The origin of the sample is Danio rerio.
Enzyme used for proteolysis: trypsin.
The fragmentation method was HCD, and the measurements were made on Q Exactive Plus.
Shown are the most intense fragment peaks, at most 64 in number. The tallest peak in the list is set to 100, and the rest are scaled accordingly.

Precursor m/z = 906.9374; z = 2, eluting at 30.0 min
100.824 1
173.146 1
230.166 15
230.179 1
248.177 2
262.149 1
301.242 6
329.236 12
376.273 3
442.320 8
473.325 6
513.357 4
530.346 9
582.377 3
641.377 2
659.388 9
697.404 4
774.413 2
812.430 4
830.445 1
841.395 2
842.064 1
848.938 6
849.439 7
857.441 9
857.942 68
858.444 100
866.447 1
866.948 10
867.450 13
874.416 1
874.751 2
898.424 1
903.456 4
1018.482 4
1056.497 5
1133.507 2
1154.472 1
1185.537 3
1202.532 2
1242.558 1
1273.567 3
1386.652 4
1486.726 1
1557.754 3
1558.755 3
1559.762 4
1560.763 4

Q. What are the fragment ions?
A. y1 at 376.273; y2 at 473.325; y3 at 530.346; y4 at 659.388; y5 at 774.413; y6 at 903.456; y7 at 1018.482; y8 at 1133.507; b1 at 329.236; b2 at 442.320; b3 at 513.357; b8 at 1154.472; y4-H2O at 641.377; y9-H3PO4 at 1202.532; y10-H3PO4 at 1273.567; y11-H3PO4 at 1386.652; b4-H3PO4 at 582.377; b5-H3PO4 at 697.404; b6-H3PO4 at 812.430; b8-H3PO4 at 1056.497; b9-H3PO4 at 1185.537; b10-H3PO4 at 1242.558; a1 at 301.242; p-H3PO4^2 at 857.942; p-NH3^2 at 898.424; whole tag at 230.166; p-H3PO4^2 iso1 at 858.444

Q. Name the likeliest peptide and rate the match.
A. [+229.1629]-VLAS[+79.9663]DDEDEGPK[+229.1629]
Match probability: 99%

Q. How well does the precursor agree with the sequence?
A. Theory gives m/z 906.9371; the error is then +0.4 ppm.

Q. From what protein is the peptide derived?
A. Protein IWS1 homolog isoform X1 (iws1, A0A8M1RRH3), residues 316 to 327.